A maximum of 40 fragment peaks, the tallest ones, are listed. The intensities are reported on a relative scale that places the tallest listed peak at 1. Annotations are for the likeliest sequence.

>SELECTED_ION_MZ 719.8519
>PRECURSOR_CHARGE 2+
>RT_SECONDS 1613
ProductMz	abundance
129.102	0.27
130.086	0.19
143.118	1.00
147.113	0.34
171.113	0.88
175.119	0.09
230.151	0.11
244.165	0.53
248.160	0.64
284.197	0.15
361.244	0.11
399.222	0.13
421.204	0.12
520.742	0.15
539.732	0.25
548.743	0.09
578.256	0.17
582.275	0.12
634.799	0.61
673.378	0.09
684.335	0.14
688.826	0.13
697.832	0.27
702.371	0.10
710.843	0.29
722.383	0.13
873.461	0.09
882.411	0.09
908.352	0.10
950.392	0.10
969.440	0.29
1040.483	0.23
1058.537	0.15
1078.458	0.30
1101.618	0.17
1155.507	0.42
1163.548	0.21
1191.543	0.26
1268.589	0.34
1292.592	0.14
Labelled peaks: none
Candidate sequences: unknown
Neutral mass: 1437.689 Da

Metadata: The sample was obtained from Psylliodes chrysocephalus. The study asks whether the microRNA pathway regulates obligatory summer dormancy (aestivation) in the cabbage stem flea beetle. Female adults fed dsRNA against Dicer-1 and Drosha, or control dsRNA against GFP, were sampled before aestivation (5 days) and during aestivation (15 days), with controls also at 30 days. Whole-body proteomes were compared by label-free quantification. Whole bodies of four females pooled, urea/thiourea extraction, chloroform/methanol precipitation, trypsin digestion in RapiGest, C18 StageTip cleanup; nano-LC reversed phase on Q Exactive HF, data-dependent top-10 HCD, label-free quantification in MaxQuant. Recorded for this sample: material: whole body, adult females (pool of 4). enzyme=trypsin. Fragmentation mode: HCD.